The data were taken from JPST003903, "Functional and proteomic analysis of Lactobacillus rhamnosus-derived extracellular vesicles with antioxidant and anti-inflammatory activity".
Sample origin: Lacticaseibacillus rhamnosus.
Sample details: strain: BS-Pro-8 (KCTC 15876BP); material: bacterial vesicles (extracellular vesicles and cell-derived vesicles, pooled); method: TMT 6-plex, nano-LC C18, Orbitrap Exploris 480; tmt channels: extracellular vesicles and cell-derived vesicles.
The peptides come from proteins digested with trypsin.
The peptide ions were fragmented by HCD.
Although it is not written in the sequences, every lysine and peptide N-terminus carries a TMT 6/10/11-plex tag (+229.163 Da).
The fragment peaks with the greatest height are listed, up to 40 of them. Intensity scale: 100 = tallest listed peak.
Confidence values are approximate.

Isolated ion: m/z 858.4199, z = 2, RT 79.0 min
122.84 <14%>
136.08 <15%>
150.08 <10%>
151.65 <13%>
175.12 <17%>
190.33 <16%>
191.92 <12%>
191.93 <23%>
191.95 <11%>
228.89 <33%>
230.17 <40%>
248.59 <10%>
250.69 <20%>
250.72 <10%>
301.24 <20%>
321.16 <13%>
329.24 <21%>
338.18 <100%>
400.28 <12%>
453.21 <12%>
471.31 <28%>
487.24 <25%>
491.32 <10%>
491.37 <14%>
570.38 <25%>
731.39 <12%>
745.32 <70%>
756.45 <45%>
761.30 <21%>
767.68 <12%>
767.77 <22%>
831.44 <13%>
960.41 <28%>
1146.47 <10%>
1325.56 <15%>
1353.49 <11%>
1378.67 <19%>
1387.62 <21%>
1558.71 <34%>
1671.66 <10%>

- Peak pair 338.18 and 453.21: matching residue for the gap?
  The match is aspartate (D): gap 115.03, residue mass 115.03.

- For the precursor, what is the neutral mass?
  Evaluating 2 × (m/z − 1.00728) gives 1714.825 Da.

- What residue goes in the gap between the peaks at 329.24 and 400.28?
  Observed 71.04, residue mass 71.04, matched to alanine (A).

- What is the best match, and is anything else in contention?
  VAAVADYQTDDYR
Assignment confidence: fairly high

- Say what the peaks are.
  175.12,y1
338.18,y2
453.21,y3
960.41,y7
1146.47,y9
1387.62,y12
329.24,b1
400.28,b2
471.31,b3
570.38,b4
756.45,b6
1378.67,b11
321.16,y2-NH3
301.24,a1
136.08,imm. Y
230.17,tag ion

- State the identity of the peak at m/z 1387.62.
  m/z 1387.62 represents y12, namely the last 12 residues (AAVADYQTDDYR), charge 1+.

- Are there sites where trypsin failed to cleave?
  No.